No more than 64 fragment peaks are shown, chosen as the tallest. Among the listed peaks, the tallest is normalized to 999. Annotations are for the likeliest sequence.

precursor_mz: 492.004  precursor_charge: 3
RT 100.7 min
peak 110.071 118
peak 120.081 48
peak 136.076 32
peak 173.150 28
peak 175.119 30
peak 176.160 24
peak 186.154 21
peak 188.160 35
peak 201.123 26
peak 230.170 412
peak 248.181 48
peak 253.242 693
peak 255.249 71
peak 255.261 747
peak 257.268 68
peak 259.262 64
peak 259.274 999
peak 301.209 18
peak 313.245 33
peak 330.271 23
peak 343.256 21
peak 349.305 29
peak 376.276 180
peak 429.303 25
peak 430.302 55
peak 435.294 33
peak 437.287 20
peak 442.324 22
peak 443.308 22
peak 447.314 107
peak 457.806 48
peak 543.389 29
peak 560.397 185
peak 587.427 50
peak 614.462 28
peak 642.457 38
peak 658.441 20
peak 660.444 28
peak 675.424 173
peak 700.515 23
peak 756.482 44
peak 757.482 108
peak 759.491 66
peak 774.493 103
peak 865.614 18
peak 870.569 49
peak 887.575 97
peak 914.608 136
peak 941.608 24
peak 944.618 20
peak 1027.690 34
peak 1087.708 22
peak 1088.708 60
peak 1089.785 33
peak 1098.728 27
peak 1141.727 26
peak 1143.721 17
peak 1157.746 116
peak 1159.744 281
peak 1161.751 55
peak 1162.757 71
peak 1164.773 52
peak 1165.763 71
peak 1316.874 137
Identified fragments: 230.170 cleaved tag; 376.276 y1; 429.303 y2-H2O; 447.314 y2; 457.806 b4^2; 560.397 y3; 587.427 b1; 675.424 y4; 700.515 b2; 756.482 y5-H2O; 774.493 y5; 887.575 y6; 914.608 b4; 1027.690 b5; 1098.728 b6
Match: (+229.16)-K(+229.16)LVDLAK(+229.16), probability 0.98
Mods: a TMT 6/10/11-plex tag on the N-terminus, a TMT 6/10/11-plex tag on K1 and a TMT 6/10/11-plex tag on K7
Molecular formula: C60[13C]12H127N12[15N]3O16
Theoretical neutral mass: 1472.9899 Da
Explained intensity: 26%
Observed mass: 1472.990 Da

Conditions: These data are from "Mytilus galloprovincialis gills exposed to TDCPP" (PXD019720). The sample was sourced from Mytilus galloprovincialis. Sample details: run type: fraction series; material: gills; mixed conditions: control, solvent control (acetone) and TDCPP 10 µg/L at 7 and 28 days; extract: high pH reversed-phase peptide fraction; fraction: fraction 7. The sample was digested using trypsin. These spectra were measured on LTQ Orbitrap Elite.